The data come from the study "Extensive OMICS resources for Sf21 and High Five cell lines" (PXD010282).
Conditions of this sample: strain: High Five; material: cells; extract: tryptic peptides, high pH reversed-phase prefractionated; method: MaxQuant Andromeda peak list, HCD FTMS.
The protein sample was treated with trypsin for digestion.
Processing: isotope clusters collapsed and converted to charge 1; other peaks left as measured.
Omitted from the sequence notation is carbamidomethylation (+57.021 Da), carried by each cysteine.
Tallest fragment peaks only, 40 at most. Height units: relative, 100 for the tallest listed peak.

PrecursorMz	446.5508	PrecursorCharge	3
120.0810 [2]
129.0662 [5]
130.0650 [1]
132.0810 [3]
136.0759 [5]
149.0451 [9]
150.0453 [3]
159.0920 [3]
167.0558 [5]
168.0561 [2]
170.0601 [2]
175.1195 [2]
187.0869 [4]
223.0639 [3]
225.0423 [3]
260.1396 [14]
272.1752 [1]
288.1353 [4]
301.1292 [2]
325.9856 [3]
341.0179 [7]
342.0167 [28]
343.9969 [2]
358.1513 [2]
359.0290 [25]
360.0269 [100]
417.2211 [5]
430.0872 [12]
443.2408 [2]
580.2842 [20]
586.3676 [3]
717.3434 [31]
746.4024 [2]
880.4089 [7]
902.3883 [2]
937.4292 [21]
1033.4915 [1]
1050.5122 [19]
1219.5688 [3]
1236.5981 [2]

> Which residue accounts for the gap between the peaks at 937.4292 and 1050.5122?
The separation is 113.0830, consistent with leucine or isoleucine (L/I) at residue mass 113.0841.

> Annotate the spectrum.
175.12: y1
417.22: y3
580.28: y4
717.34: y5
880.41: y6
937.43: y7
1050.51: y8
1236.60: y9
288.14: b2
1033.49: y8-NH3
1219.57: y9-NH3
260.14: a2
358.15: internal GYH
136.08: imm(Y)
159.09: imm(W)

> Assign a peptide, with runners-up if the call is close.
TWLGYHYQNR (99%)